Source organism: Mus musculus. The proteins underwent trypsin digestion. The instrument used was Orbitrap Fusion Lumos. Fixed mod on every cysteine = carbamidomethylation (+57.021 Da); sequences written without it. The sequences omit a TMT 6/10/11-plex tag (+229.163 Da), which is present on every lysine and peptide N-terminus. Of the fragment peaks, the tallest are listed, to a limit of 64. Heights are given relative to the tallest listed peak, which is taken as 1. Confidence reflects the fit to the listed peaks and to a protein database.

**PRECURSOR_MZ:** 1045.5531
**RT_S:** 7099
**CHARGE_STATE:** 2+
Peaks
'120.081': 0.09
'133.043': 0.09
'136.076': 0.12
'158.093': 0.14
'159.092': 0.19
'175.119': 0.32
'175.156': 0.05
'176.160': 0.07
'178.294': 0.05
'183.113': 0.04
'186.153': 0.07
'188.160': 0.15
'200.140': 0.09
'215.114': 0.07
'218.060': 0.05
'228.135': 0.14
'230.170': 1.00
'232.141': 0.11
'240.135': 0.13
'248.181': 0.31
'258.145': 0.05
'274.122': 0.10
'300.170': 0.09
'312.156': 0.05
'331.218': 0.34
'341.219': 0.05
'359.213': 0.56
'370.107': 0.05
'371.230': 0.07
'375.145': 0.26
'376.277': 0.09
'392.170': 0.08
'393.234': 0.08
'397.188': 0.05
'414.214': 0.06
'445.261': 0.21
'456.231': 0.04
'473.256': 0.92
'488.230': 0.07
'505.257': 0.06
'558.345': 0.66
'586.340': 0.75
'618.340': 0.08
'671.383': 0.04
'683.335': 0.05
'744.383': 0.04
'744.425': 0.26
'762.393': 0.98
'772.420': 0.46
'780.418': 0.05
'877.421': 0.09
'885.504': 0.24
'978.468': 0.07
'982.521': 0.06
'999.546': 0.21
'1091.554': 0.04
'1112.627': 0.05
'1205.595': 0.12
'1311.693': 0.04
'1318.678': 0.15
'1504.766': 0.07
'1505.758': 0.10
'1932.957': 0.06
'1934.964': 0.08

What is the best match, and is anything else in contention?
ENLWLNLTDGSILCGR [confident]

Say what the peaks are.
133.043 → imm(C(cam))
158.093 → y1-NH3
159.092 → imm(W)
175.119 → y1
200.140 → NL-CO internal
215.114 → y2-NH3
218.060 → CG internal
228.135 → NL internal
230.170 → tag ion
232.141 → y2
240.135 → GSI-H2O internal
258.145 → GSI internal
274.122 → LC internal
300.170 → LW internal
331.218 → a1
341.219 → LNL internal
359.213 → b1
371.230 → GSIL internal
375.145 → y3-NH3
392.170 → y3
414.214 → NLW internal
445.261 → a2
456.231 → b2-NH3
473.256 → b2
488.230 → y4-NH3
505.257 → y4
558.345 → a3
586.340 → b3
618.340 → y5
744.383 → y7-H2O
744.425 → a4
762.393 → y7
772.420 → b4
877.421 → y8
885.504 → b5
978.468 → y9
982.521 → b6-NH3
999.546 → b6
1091.554 → y10
1112.627 → b7
1205.595 → y11
1318.678 → y12
1504.766 → y13
1505.758 → y13 13C

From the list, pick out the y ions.
y1, y2, y3, y4, y5, y7, y8, y9, y10, y11, y12 and y13.

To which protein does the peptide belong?
Ubiquitin carboxyl-terminal hydrolase 5 (Usp5, P56399), residues 206 to 221.

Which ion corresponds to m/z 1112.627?
m/z 1112.627 corresponds to b7, i.e. the first 7 residues (ENLWLNL), charge 1+.

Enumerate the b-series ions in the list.
b1, b2, b3, b4, b5, b6 and b7.